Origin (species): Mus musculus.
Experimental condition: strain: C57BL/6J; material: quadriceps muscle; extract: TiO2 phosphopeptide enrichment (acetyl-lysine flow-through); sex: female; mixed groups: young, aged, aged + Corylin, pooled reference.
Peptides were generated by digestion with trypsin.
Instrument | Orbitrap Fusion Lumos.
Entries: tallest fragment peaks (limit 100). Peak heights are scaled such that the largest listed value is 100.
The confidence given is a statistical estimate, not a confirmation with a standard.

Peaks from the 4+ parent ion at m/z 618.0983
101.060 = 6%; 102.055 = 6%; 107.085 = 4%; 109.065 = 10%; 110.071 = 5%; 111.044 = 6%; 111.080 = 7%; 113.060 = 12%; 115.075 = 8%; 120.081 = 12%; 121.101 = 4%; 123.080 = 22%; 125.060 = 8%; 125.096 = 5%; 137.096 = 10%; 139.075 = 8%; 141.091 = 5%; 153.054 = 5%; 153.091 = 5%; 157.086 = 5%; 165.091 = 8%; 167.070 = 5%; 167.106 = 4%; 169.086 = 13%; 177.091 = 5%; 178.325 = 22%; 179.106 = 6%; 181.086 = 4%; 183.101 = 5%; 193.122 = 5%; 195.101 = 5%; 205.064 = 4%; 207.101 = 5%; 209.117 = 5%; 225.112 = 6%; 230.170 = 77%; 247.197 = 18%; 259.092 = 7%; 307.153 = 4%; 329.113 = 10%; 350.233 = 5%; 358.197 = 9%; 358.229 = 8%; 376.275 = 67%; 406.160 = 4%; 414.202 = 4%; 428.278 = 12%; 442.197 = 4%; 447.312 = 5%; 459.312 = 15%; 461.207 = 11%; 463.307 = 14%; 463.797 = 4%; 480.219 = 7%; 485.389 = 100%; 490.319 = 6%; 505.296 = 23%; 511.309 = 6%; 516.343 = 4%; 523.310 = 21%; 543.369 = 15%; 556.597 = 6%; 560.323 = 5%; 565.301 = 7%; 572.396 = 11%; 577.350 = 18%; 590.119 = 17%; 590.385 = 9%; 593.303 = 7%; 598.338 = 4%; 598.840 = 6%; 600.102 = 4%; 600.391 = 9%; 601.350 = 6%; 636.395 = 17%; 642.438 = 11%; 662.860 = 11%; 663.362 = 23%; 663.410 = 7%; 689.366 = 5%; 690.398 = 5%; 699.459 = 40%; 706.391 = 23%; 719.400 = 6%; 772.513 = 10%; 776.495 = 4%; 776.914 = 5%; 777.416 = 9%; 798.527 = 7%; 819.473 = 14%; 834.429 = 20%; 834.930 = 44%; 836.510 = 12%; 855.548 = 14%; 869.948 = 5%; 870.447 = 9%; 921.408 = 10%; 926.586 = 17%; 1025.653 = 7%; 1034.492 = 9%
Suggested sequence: [TMT6plex]-ITVVGVGAVGM[Oxidation]AC[Methylthio]AISILM[Oxidation]K[TMT6plex]
Confidence in the match: 99%
Competing matches: none in contention
Chemical formula: C102[13C]8H195N23[15N]2O29S4
Calculated mass: 2468.3644 Da
Mass error: -0.1 ppm
Share of listed intensity explained: 31%
Backbone bonds with an ion: 11 of 19
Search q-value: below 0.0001
Organism: Mus musculus
Neutral mass: 2468.364 Da
Annotation:
cleaved tag 230.17
y1 376.28
y2-64 459.31
y2-18 505.30
y2 523.31
b3 543.37
y3-64 572.40
y3 636.40
b4 642.44
b5 699.46
y5-64 772.51
b6 798.53
y5 836.51
b7 855.55
b8 926.59
b9 1025.65